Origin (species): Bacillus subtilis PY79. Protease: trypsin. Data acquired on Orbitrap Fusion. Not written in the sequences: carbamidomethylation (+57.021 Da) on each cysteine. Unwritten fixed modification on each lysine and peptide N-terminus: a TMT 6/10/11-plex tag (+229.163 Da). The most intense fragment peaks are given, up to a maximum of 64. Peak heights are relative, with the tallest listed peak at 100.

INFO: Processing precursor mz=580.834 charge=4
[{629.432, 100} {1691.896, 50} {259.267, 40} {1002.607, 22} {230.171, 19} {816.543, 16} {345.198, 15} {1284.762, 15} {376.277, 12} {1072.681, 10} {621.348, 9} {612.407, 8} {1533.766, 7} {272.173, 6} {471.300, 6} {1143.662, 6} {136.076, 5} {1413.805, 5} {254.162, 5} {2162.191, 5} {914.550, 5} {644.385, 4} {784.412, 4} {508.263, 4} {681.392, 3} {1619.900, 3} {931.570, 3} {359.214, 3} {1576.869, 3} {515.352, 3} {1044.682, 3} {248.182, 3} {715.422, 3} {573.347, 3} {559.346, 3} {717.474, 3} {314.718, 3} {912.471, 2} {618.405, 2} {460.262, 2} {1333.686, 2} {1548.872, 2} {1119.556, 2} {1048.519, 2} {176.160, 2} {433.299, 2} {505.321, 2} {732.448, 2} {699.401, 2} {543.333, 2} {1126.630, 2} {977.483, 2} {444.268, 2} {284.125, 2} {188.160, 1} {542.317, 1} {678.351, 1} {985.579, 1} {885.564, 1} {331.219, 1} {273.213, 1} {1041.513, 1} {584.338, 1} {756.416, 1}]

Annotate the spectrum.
{"376.28": "y1", "629.43": "y3", "359.21": "b1", "460.26": "b2", "573.35": "b3", "644.39": "b4", "715.42": "b5", "1072.68": "b6", "1284.76": "b8", "1413.81": "b9", "1576.87": "b10", "1691.90": "b11", "515.35": "y2-NH3", "612.41": "y3-NH3", "331.22": "a1", "1044.68": "a6", "1548.87": "a10", "254.16": "internal PR", "136.08": "immonium Y", "230.17": "intact tag"}

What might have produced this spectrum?
ETLAAKPDEYDPRK 99%

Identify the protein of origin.
Probable fructose-bisphosphate aldolase (fbaA, P13243), residues 246 to 259.

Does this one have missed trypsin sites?
1 skipped, after R13.